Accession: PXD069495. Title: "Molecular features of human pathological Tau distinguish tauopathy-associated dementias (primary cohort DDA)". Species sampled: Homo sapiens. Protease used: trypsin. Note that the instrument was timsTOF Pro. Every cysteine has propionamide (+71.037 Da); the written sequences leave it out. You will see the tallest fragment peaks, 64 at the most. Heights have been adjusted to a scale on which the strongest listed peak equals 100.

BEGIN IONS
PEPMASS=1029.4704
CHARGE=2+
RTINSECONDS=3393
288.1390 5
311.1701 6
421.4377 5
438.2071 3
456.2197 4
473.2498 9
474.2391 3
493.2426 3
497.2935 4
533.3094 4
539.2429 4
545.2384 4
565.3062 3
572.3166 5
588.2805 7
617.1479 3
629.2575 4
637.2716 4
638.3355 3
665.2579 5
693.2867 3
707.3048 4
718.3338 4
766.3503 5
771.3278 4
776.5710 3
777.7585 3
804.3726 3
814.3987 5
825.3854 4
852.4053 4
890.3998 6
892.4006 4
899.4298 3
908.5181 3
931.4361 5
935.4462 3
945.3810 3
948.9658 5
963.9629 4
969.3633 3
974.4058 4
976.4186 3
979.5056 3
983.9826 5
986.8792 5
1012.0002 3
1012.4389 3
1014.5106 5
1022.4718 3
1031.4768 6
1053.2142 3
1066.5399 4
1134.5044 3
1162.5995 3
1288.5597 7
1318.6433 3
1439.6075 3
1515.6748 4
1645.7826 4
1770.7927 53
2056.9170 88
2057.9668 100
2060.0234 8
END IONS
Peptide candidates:
1) CIPASLDAYYSSQDPNSR	90%
PTMs: only the fixed ones
Chemical formula: C87H132N24O32S
Calculated mass: 2056.9160 Da
Error: +5.0 ppm
Share of listed intensity explained: 18%
Bonds covered: 5 of 17
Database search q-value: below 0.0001
Species: Homo sapiens
Precursor neutral mass: 2056.926 Da
Order not shown by the fragments: C1-I2, P3-S5, L6-Y10, S11-Q13, P15-R18
Fragment matches: 288.1390 is b2 | 473.2498 is y4 | 588.2805 is y5 | 638.3355 is b6-H2O | 693.2867 is y12-NH3++ | 890.3998 is y8 | 1515.6748 is y13 | 1770.7927 is y16